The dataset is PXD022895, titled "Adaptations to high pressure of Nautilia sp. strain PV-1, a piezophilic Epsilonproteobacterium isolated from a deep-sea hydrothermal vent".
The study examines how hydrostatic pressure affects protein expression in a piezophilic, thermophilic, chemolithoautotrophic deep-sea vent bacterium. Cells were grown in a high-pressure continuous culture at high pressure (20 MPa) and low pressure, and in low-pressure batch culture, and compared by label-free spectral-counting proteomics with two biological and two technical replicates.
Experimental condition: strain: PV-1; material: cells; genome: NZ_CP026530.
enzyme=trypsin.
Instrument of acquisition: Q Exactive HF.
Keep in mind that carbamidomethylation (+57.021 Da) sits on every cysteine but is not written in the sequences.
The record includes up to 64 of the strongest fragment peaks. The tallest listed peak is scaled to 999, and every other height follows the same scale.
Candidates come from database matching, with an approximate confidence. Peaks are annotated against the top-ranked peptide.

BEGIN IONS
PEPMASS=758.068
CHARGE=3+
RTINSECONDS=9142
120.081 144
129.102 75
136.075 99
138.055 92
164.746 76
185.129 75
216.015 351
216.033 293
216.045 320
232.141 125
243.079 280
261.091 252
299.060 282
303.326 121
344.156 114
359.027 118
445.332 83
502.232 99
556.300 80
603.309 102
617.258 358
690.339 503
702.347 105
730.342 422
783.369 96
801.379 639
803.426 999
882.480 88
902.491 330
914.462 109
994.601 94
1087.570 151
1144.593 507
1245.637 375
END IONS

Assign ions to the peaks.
{"232.141": "y2 +GR", "603.309": "y5 +EEL", "690.339": "y6 +S", "803.426": "y7 +I", "902.491": "y8 +V", "1087.570": "y10 +GQ", "1144.593": "y11 +G", "1245.637": "y12 +T", "261.091": "b2 +[Acetyl]-AM[Oxidation]", "502.232": "b4 +LQ", "617.258": "b5 +D", "730.342": "b6 +I", "801.379": "b7 +A", "914.462": "b8 +I", "243.079": "b2-H2O", "783.369": "b7-H2O", "702.347": "a6", "185.129": "internal IA", "344.156": "internal TGGQ"}

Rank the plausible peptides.
[Acetyl]-AM[Oxidation]LQDIAILTGGQVISEELGR - good

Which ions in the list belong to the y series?
y2, y5, y6, y7, y8, y10, y11 and y12.

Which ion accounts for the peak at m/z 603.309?
That's y5 at m/z 603.309, in other words the last 5 residues (EELGR), charge 1+.